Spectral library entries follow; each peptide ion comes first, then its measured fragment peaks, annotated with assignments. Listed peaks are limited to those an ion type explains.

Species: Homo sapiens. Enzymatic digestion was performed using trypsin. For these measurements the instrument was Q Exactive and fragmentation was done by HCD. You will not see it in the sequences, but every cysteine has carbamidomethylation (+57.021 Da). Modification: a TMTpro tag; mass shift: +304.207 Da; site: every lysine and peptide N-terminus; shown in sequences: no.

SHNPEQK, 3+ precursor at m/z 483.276
101.071 71 "imm(Q)"
102.055 158 "imm(E)"
110.072 999 "imm(H)"
199.108 124 "int. PE-CO"
212.102 76 "int. NP"
227.103 105 "int. PE"
252.109 48 "int. HN"
265.156 223 "b2^2"
305.213 237 "whole tag"
322.177 272 "b3^2"
364.252 56 "a1"
392.246 334 "b1"
451.320 481 "y1"
501.311 104 "a2"
511.292 63 "b2-H2O"
529.305 233 "b2"
562.352 168 "y2-NH3"
579.379 254 "y2"
643.347 168 "b3"
690.408 53 "y3-H2O"
708.419 80 "y3"
805.472 95 "y4"
Estimated confidence: 0.99